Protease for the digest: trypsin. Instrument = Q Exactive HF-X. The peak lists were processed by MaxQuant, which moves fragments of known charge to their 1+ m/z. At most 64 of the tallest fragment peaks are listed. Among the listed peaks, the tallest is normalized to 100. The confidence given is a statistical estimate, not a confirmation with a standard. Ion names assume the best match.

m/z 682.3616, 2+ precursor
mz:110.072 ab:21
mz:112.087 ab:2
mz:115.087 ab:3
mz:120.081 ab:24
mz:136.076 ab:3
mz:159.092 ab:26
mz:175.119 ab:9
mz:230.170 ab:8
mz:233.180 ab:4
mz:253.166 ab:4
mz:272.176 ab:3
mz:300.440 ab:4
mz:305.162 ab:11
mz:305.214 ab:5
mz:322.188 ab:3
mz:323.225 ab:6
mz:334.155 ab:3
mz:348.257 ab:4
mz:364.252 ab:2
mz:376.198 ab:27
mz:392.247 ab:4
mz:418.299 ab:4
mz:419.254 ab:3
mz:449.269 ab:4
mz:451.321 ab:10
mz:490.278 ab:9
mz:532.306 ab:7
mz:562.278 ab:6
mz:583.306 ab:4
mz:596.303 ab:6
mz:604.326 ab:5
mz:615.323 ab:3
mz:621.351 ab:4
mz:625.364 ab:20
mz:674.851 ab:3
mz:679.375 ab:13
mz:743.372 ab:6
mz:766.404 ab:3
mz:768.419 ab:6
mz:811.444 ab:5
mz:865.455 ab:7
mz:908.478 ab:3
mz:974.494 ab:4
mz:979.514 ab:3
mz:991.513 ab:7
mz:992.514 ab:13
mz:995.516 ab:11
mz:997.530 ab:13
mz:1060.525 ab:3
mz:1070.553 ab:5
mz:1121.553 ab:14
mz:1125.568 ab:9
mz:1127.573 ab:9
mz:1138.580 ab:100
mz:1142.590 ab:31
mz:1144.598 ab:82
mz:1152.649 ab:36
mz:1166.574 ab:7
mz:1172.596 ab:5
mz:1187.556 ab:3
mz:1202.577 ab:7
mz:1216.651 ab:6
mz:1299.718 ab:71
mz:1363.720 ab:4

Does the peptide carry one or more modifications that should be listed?
Yes. The peptide carries the following: a TMTpro tag on the N-terminus and oxidation on M3.

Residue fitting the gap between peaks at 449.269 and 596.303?
The match is methionine (M) with oxidation: gap 147.034, residue mass 147.035.

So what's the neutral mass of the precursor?
1362.709 Da, where the mass equals 2 times (m/z − 1.00728).

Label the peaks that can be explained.
322.188 [y2] | 621.351 [y4] | 768.419 [y5] | 392.247 [b1] | 449.269 [b2] | 596.303 [b3] | 743.372 [b4] | 305.162 [y2-NH3] | 604.326 [y4-NH3] | 376.198 [y5-NH3^2] | 908.478 [y7-CH4SO] | 532.306 [b3-CH4SO] | 679.375 [b4-CH4SO] | 865.455 [b5-CH4SO] | 364.252 [a1] | 1363.720 [precursor] | 112.087 [immonium R-NH3] | 120.081 [immonium F] | 159.092 [immonium W] | 305.214 [tag ion]

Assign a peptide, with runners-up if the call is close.
[+304.2071]-SGM[+15.9949]FWLRF
Assignment confidence: 0.98
Other contenders: none